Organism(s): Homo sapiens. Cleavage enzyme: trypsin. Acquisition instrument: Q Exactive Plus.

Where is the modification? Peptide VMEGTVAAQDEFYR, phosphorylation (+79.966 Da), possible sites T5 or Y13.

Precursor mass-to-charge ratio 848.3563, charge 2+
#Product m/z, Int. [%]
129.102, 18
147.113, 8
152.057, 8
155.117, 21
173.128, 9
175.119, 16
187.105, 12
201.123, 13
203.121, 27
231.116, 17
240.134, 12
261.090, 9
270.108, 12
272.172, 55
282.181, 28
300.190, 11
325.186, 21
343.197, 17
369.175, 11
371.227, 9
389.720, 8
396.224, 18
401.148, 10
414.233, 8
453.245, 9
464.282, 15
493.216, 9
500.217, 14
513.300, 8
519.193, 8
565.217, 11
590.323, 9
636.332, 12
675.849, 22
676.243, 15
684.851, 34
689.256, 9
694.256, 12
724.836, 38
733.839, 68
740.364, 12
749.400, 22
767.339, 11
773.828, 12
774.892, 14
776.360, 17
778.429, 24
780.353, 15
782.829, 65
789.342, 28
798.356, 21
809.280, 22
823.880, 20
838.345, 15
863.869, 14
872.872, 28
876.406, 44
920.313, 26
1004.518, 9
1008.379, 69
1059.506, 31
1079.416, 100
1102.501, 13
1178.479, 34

The site is Y13: VMEGTVAAQDEFY[+79.9663]R. Judged by y7 at 1008.379, y8 at 1079.416 and y9 at 1178.479, the fit is to Y13 and not to T5.

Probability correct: 99%
Assignments: y1 (175.119); a2 (203.121); b2 (231.116); internal-TVAA (343.197); b5-18 (500.217); y3 (565.217); y4-18 (676.243); y4 (694.256); y5 (809.280); y6-17 (920.313); y7 (1008.379); y8 (1079.416); y9 (1178.479)